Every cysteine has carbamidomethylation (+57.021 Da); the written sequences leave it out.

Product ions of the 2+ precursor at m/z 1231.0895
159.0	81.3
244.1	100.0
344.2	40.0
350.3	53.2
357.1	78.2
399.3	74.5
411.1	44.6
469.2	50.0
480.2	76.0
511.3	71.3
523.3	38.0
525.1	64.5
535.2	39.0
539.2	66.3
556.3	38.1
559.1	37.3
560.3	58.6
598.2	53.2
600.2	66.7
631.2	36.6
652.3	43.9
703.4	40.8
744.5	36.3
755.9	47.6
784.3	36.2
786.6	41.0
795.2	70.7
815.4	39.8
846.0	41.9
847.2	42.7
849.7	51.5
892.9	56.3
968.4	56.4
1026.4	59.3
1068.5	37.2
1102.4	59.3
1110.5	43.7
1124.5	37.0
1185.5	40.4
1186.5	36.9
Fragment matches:
- immonium W, 159.0
- b2, 244.1
- b3, 357.1
- y5, 560.3
- b5, 600.2
- y10, 1102.4
Call: ENLWGAELDALM(ox)ELEGNWGAVK
Confidence: about even
Precursor neutral mass: 2460.164 Da

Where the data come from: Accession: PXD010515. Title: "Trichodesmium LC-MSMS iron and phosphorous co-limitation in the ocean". Taxon: Trichodesmium erythraeum IMS101. Sample details: strain: IMS101. The enzyme used for digestion was trypsin. Note that the instrument was Orbitrap Fusion. The fragment scans are low resolution (about ±0.5 m/z).